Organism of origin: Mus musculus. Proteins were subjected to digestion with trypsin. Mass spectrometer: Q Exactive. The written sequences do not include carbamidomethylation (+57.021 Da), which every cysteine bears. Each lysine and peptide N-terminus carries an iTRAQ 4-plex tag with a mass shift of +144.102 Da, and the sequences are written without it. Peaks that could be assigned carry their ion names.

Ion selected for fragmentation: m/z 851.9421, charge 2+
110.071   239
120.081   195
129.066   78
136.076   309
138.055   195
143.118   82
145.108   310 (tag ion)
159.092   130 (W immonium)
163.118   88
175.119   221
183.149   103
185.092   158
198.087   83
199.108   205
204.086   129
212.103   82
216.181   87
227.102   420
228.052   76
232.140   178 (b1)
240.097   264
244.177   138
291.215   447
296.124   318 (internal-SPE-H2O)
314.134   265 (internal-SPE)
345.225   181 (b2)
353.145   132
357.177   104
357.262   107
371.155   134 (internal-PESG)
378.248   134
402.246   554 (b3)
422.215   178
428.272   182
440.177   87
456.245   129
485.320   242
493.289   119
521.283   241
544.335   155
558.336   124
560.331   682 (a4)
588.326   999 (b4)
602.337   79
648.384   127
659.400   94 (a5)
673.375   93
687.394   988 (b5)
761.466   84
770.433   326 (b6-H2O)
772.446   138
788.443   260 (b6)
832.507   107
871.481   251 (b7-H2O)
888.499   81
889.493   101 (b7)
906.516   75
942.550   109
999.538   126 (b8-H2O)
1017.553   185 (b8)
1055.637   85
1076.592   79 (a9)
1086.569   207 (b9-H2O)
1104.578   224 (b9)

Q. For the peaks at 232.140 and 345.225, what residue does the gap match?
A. With a residue mass of 113.084, leucine or isoleucine (L/I) matches the gap of 113.085.

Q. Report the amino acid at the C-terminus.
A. It is proline (P).

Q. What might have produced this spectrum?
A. SIGWVTTQSPESGIP (firm)

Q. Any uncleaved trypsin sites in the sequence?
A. Zero missed sites.

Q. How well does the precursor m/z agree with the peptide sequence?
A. Computed m/z 851.9421, giving +0.1 ppm error.

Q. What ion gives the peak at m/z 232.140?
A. It is b1 at m/z 232.140: the first residue (S), charge 1+.